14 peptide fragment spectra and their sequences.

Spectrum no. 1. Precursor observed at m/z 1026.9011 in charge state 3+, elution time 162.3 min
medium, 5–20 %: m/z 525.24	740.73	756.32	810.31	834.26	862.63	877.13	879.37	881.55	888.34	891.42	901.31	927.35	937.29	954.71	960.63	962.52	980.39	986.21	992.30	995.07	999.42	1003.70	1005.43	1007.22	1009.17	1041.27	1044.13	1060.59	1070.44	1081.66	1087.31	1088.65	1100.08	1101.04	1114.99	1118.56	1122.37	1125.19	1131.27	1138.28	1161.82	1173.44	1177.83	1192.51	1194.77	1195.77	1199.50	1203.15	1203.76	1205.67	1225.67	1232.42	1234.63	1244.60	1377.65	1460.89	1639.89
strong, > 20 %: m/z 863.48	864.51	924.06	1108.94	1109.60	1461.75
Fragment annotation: 879.37 [y8]; 992.30 [y9 +L]; 1460.89 [y13]; 1108.94 [y18^2]; 863.48 [b5]; 960.63 [b6 +P]; 810.31 [b10^2]; 980.39 [b13^2 +NLL]; 1044.13 [b14^2 +Q]; 1101.04 [b15^2 +L]; 1203.15 [b17^2 +GF]; 864.51 [b5 13C]
Assignment: [+229.1629]-ELYIDPSK[+229.1629]VDNLLQLGFTAQEAR
Est. probability: 0.90
Next best: none
Monoisotopic mass: 3077.6803 Da
Share of listed intensity explained: 40%
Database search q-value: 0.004
Order not shown by the fragments: E1-D5, S7-D10, N11-L13, G16-F17, T18-R23

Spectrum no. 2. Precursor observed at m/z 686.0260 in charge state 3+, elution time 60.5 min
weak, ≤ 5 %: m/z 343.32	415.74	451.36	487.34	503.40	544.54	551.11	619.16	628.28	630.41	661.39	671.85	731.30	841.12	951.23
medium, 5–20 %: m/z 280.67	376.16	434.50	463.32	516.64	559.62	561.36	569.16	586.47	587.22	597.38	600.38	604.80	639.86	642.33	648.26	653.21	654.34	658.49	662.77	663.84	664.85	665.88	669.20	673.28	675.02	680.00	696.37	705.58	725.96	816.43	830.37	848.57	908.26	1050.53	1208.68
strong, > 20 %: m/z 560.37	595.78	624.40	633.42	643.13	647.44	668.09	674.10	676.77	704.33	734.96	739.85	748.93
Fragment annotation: 376.16 [y1 +K[+229.1629]]; 463.32 [y2 +S]; 560.37 [y3 +P]; 280.67 [y3^2]; 647.44 [y4 +S]; 704.33 [y5 +G]; 848.57 [y7 +GS]; 487.34 [b3 +[+229.1629]-ASV]; 600.38 [b4 +L]; 816.43 [b6 +DT]; 1050.53 [b8 +SM[+15.9949]]; 1208.68 [b10 +SA]; 604.80 [b10^2]; 633.42 [b11^2 +G]; 676.77 [b12^2 +S]; 705.58 [b13^2 +G]; 748.93 [b14^2 +S]; 841.12 [b16^2 +PS]; 630.41 [y4-17]; 830.37 [y7-18]; 595.78 [b10-18^2]; 624.40 [b11-18^2]; 668.09 [b12-18^2]; 696.37 [b13-18^2]; 739.85 [b14-18^2]; 680.00 [prec-18^3]; 561.36 [y3 13C]; 648.26 [y4 13C]
Assignment: [+229.1629]-ASVLDTSM[+15.9949]SAGSGSPSK[+229.1629]
Est. probability: 0.99
Next best: none
Monoisotopic mass: 2055.0560 Da
Share of listed intensity explained: 62%
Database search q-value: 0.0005
Order not shown by the fragments: A1-V3, D5-T6, S7-M8, S9-A10

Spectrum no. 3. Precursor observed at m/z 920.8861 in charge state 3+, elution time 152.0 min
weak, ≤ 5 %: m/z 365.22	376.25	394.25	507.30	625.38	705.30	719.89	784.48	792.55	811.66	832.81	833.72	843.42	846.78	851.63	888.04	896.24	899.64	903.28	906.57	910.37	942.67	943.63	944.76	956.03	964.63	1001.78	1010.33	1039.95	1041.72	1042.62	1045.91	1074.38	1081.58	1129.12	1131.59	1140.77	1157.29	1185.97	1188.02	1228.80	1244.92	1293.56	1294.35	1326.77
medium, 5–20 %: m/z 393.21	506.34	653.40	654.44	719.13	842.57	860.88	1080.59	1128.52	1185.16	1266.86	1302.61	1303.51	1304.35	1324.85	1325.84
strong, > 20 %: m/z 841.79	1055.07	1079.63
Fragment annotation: 942.67 [y8]; 1041.72 [y9 +V]; 1140.77 [y10 +V]; 1324.85 [y12 +PS]; 841.79 [y13^2 +K[+229.1629]]; 1055.07 [y17^2]; 1128.52 [y18^2 +F]; 1185.16 [y19^2 +I]; 393.21 [b1 +[+229.1629]-Y]; 506.34 [b2 +I]; 653.40 [b3 +F]; 964.63 [b6 +PTL]; 1079.63 [b7 +D]; 719.13 [b8^2 +K[+229.1629]]; 1010.33 [b14^2]; 1074.38 [b15^2 +Q]; 365.22 [a1]; 394.25 [b1 13C]; 507.30 [b2 13C]; 654.44 [b3 13C]; 943.63 [y8 13C]; 1080.59 [b7 13C]
Assignment: [+229.1629]-YIFPTLDK[+229.1629]PSVVSLQNLIVR
Est. probability: 0.99
Next best: none
Monoisotopic mass: 2759.6355 Da
Share of listed intensity explained: 63%
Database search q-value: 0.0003
Order not shown by the fragments: P4-L6, P9-S10, S13-L14, N16-R20

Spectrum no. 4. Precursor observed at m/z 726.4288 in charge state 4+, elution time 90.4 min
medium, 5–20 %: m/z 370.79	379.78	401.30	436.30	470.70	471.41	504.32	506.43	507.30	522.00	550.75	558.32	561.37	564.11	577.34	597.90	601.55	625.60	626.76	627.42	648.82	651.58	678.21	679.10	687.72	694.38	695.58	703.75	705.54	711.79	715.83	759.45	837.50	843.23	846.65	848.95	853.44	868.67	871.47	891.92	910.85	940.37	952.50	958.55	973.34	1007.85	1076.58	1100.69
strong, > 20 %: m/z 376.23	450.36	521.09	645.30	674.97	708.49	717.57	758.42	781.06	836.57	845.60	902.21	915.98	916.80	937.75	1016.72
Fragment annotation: 376.23 [y1 +K[+229.1629]]; 674.97 [y5^2]; 781.06 [y7^2 +PD]; 845.60 [y8^2 +E]; 902.21 [y9^2 +I]; 937.75 [y10^2 +A]; 625.60 [y10^3]; 973.34 [y11^2 +A]; 1016.72 [y12^2 +S]; 678.21 [y12^3]; 558.32 [b3 +[+229.1629]-EAQ]; 645.30 [b4 +S]; 758.42 [b5 +L]; 379.78 [b5^2]; 871.47 [b6 +I]; 958.55 [b7 +S]; 1100.69 [b9 +AA]; 550.75 [b9^2]; 853.44 [b6-18]; 940.37 [b7-18]; 759.45 [b5 13C]
Assignment: [+229.1629]-EAQSLISAAIEPDK[+229.1629]K[+229.1629]EEK[+229.1629]
Est. probability: 0.99
Next best: none
Monoisotopic mass: 2901.6834 Da
Share of listed intensity explained: 45%
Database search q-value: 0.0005
Order not shown by the fragments: E1-Q3, P12-D13, K14-E17

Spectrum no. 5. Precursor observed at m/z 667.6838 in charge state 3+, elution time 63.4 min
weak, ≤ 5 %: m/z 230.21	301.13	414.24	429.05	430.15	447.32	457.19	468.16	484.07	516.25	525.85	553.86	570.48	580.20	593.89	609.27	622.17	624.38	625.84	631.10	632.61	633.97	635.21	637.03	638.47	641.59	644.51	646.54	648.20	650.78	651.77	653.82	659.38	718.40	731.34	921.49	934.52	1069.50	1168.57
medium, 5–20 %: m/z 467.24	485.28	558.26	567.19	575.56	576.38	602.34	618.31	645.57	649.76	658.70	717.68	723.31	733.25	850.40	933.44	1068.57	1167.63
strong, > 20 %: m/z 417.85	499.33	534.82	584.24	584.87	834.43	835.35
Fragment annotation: 567.19 [y5]; 834.43 [y8 +PGI]; 417.85 [y8^2]; 933.44 [y9 +V]; 467.24 [y9^2]; 301.13 [b1 +[+229.1629]-A]; 457.19 [b3 +VG]; 558.26 [b4 +T]; 499.33 [b11^2]; 1068.57 [b12 +A]; 534.82 [b12^2]; 1167.63 [b13 +V]; 584.24 [b13^2]; 835.35 [y8 13C]; 934.52 [y9 13C]; 1069.50 [b12 13C]; 1168.57 [b13 13C]
Assignment: [+229.1629]-AVGTPGGGGGGAVPGISAM[+15.9949]SR
Est. probability: 0.90
Next best: none
Monoisotopic mass: 2000.0312 Da
Share of listed intensity explained: 63%
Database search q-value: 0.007
Order not shown by the fragments: V2-G3, P5-G11, P14-I16, S17-R21

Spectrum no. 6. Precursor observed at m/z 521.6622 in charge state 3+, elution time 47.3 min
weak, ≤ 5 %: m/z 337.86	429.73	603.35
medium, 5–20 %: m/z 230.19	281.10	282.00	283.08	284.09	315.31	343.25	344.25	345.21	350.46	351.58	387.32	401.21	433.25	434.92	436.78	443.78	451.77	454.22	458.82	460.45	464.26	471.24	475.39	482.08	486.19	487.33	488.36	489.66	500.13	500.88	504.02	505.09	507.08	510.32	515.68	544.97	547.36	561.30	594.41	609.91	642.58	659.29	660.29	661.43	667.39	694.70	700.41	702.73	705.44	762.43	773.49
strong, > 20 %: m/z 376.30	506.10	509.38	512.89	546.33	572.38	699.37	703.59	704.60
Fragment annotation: 376.30 [y1 +K[+229.1629]]; 475.39 [y2 +V]; 546.33 [y3 +A]; 762.43 [y5 +TD]; 609.91 [y7^2 +K[+229.1629]V]; 345.21 [b1 +[+229.1629]-D]; 451.77 [b4^2 +K[+229.1629]VT]; 509.38 [b5^2 +D]; 544.97 [b6^2 +A]; 594.41 [b7^2 +V]; 773.49 [a3]; 515.68 [prec-18^3]; 547.36 [y3 13C]
Assignment: [+229.1629]-DK[+229.1629]VTDAVK[+229.1629]
Est. probability: 0.99
Next best: none
Monoisotopic mass: 1561.9648 Da
Share of listed intensity explained: 30%
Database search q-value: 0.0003
Order not shown by the fragments: K2-V3

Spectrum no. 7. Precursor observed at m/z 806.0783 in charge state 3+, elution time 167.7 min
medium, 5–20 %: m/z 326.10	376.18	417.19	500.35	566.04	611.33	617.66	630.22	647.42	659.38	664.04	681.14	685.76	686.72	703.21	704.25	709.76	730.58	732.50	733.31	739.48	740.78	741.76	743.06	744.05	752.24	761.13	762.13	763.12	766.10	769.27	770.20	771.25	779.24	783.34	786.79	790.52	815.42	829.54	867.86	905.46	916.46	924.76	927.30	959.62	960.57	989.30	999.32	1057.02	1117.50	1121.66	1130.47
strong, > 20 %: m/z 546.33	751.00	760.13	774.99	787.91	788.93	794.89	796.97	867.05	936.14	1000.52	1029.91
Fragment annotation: 546.33 [y4]; 659.38 [y5 +L]; 787.91 [y6 +Q]; 916.46 [y7 +E]; 709.76 [y11^2]; 751.00 [b11^2]; 936.14 [b14^2 +EQL]; 1000.52 [b15^2 +E]; 1121.66 [b17^2 +LE]; 1029.91 [y17^2 or y8]; 788.93 [y6 13C]
Assignment: [+229.1629]-EQALQEAMEQLEQLELER
Est. probability: 0.90
Next best: none
Monoisotopic mass: 2415.2154 Da
Share of listed intensity explained: 37%
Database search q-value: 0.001
Order not shown by the fragments: E1-A7, M8-L11, L16-E17

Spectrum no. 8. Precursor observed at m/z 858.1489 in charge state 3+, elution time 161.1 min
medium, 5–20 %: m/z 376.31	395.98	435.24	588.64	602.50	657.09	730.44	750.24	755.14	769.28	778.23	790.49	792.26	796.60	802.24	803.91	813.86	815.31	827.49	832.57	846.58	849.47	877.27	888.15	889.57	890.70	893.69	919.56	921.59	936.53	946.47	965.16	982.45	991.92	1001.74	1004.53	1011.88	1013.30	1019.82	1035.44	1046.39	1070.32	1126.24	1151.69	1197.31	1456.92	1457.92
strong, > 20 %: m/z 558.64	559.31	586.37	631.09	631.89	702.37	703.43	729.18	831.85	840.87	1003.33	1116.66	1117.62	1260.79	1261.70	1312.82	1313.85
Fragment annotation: 435.24 [y3 +FLR]; 849.47 [y7]; 1260.79 [y12]; 631.09 [y12^2]; 1456.92 [y14 +PV]; 729.18 [y14^2]; 790.49 [b6]; 889.57 [b7 +V]; 1116.66 [b9 +NL]; 1312.82 [b11 +PV]; 657.09 [b11^2]; 832.57 [y7-17]; 702.37 [y6 or b5-17]; 1117.62 [b9 13C]; 1261.70 [y12 13C]; 1313.85 [b11 13C]; 1457.92 [y14 13C]
Assignment: [+229.1629]-DTSSVAVNLPVPSGVAFPAVFLR
Est. probability: 0.90
Next best: none
Monoisotopic mass: 2571.4264 Da
Share of listed intensity explained: 40%
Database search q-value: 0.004
Order not shown by the fragments: D1-A6, N8-L9, P10-V11, P12-A16, F17-V20, F21-R23

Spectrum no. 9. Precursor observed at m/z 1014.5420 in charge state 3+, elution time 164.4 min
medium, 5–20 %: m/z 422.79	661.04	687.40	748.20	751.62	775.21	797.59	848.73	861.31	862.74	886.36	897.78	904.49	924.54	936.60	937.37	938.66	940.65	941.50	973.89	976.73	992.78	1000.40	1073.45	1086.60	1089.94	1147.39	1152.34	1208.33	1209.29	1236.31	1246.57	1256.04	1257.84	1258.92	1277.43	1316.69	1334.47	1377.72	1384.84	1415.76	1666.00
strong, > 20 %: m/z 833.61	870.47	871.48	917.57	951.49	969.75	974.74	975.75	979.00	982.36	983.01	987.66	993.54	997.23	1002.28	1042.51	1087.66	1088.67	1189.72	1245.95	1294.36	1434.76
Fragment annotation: 870.47 [y7]; 941.50 [y8 +A]; 1042.51 [y9 +T]; 1189.72 [y10 +M[+15.9949]]; 1377.72 [y12 +TS]; 974.74 [b7]; 1087.66 [b8 +I]; 797.59 [b12^2]; 1086.60 [b18^2]; 924.54 [y8-17]; 871.48 [y7 13C]; 975.75 [b7 13C]; 1088.67 [b8 13C]
Assignment: [+229.1629]-GIFVQSLIPFYVATSM[+15.9949]TAPSNFLHR
Est. probability: 0.90
Next best: none
Monoisotopic mass: 3040.6047 Da
Share of listed intensity explained: 32%
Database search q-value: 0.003
Order not shown by the fragments: G1-L7, P9-V12, T14-S15, P19-R25

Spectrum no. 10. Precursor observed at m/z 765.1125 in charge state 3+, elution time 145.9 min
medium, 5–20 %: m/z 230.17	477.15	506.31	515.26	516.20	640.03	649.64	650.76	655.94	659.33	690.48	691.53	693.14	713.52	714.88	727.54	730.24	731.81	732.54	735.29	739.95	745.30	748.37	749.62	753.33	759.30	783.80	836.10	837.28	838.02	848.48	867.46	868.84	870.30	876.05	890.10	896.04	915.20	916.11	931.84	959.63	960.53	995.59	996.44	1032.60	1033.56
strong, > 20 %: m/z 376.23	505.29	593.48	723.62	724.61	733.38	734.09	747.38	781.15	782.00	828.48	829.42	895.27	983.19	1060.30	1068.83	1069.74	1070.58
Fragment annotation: 376.23 [y1 +K[+229.1629]]; 505.29 [y2 +E]; 733.38 [y4 +LD]; 848.48 [y5 +D]; 995.59 [y6 +F]; 890.10 [y11^2]; 983.19 [y13^2 +GE]; 515.26 [b3 +[+229.1629]-VGE]; 713.52 [b5 +VV]; 828.48 [b6 +D]; 593.48 [b7^2 +K[+229.1629]]; 723.62 [b9^2 +LF]; 781.15 [b10^2 +D]; 895.27 [b12^2 +LD]; 959.63 [b13^2 +E]; 759.30 [prec-18^3]; 506.31 [y2 13C]; 829.42 [b6 13C]; 996.44 [y6 13C]
Assignment: [+229.1629]-VGEVVDK[+229.1629]LFDLDEK[+229.1629]
Est. probability: 0.99
Next best: none
Monoisotopic mass: 2292.3185 Da
Share of listed intensity explained: 45%
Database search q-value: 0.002
Order not shown by the fragments: G2-E3, L11-D12

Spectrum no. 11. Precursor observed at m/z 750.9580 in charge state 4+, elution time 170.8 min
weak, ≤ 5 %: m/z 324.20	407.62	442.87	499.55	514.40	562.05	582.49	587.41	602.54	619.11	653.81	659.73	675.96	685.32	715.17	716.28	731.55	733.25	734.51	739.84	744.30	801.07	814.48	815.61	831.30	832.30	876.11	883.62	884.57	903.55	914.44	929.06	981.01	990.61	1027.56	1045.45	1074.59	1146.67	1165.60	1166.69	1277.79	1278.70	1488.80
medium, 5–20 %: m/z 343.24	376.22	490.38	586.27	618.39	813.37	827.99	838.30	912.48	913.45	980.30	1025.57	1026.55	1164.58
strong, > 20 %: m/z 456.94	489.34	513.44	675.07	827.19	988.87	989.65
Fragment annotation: 376.22 [y1 +K[+229.1629]]; 489.34 [y2 +I]; 827.19 [y14^2]; 883.62 [y15^2 +I]; 988.87 [y17^2 +PL]; 586.27 [b4]; 685.32 [b5 +V]; 813.37 [b6 +Q]; 912.48 [b7 +V]; 456.94 [b7^2]; 1025.57 [b8 +I]; 513.44 [b8^2]; 675.07 [b11^2 +PLI]; 490.38 [y2 13C]; 587.41 [b4 13C]; 913.45 [b7 13C]; 1026.55 [b8 13C]
Assignment: [+229.1629]-GIEGVQVIPLIPGAGEIIIADNIIK[+229.1629]
Est. probability: 0.99
Next best: none
Monoisotopic mass: 2999.8040 Da
Share of listed intensity explained: 66%
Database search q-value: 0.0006
Order not shown by the fragments: G1-G4, P9-L10, P12-I23

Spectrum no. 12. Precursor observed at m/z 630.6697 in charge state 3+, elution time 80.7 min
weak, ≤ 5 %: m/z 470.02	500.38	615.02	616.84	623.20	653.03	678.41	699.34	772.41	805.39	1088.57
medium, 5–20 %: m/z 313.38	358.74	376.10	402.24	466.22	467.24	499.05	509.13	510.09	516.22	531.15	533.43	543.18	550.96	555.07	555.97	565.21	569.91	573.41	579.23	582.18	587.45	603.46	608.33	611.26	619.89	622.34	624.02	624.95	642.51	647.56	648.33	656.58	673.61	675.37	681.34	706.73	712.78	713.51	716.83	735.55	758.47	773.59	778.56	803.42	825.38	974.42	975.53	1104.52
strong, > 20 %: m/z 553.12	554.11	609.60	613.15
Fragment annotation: 466.22 [y4]; 579.23 [y5 +I]; 803.42 [y7 +SH]; 516.22 [y9^2 +DI]; 624.02 [y11^2 +QS]; 543.18 [b3 +[+229.1629]-LSL]; 772.41 [b5 +TQ]; 974.42 [b7 +SD]; 656.58 [b10^2 +ISH]; 712.78 [b11^2 +I]; 699.34 [y6-17]; 550.96 [y10-18^2]; 647.56 [b10-18^2]; 402.24 [y7^2 or a2]
Assignment: [+229.1629]-LSLTQSDISHIGSM[+15.9949]R
Est. probability: 0.99
Next best: none
Monoisotopic mass: 1888.9880 Da
Share of listed intensity explained: 19%
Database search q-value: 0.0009
Order not shown by the fragments: L1-L3, S9-H10, G12-R15

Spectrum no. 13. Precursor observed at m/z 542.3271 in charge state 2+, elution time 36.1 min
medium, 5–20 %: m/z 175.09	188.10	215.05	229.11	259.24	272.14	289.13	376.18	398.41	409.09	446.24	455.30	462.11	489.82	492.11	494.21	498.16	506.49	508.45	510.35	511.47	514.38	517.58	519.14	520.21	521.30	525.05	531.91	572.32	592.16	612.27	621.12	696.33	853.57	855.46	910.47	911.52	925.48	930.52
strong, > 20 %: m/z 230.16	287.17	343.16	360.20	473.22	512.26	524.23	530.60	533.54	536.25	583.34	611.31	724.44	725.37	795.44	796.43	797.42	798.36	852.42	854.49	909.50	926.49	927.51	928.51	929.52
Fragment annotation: 175.09 [y1 +R]; 289.13 [y3 +GG]; 360.20 [y4 +A]; 473.22 [y5 +I]; 572.32 [y6 +V]; 797.42 [y8 +PQ]; 287.17 [b1 +[+229.1629]-G]; 512.26 [b3 +PQ]; 611.31 [b4 +V]; 724.44 [b5 +I]; 795.44 [b6 +A]; 852.42 [b7 +G]; 909.50 [b8 +G]; 215.05 [y2-17]; 272.14 [y3-17]; 343.16 [y4-17]; 494.21 [b3-18]; 259.24 [a1]; 583.34 [a4]; 533.54 [prec-18^2]; 612.27 [b4 13C]; 725.37 [b5 13C]; 796.43 [b6 13C]; 798.36 [y8 13C]; 853.57 [b7 13C]; 910.47 [b8 13C]
Assignment: [+229.1629]-GPQVIAGGR
Est. probability: 0.99
Next best: none
Monoisotopic mass: 1082.6399 Da
Share of listed intensity explained: 48%
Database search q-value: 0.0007
Order not shown by the fragments: P2-Q3

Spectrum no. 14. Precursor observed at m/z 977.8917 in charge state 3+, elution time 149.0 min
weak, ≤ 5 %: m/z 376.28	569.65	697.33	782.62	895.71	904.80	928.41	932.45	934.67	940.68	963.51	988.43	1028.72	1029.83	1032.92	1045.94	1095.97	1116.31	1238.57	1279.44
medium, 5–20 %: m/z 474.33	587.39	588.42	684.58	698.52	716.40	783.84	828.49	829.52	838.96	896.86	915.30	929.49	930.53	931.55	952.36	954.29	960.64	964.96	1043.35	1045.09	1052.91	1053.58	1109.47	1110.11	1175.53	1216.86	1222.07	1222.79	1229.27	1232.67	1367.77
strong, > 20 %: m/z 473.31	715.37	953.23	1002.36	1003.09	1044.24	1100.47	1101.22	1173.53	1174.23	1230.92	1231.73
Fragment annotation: 376.28 [y1 +K[+229.1629]]; 473.31 [y2 +P]; 715.37 [y4 +QN]; 828.49 [y5 +I]; 929.49 [y6 +T]; 1028.72 [y7 +V]; 1002.36 [b16^2]; 1052.91 [b17^2 +T]; 1109.47 [b18^2 +I]; 587.39 [y3 or b3]; 838.96 [b13^2 or y13-18^2]; 1173.53 [y19^2 or b19^2]; 474.33 [y2 13C]
Assignment: [+229.1629]-LFPHEVADVEPVLDLVTIQNPK[+229.1629]
Est. probability: 0.99
Next best: none
Monoisotopic mass: 2930.6523 Da
Share of listed intensity explained: 25%
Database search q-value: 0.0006
Order not shown by the fragments: L1-L15, Q19-N20

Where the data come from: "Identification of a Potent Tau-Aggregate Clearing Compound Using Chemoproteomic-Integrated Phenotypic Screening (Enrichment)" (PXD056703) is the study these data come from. Sampled organism(s): Homo sapiens. Recorded for this sample: strain: SH-SY5Y; material: cell lysate; extract: streptavidin enrichment of probe-labelled proteins. Digestion of the proteins employed trypsin. Spectra were recorded on Orbitrap Fusion Lumos using CID fragmentation. The fragment scans are low resolution (about ±0.5 m/z).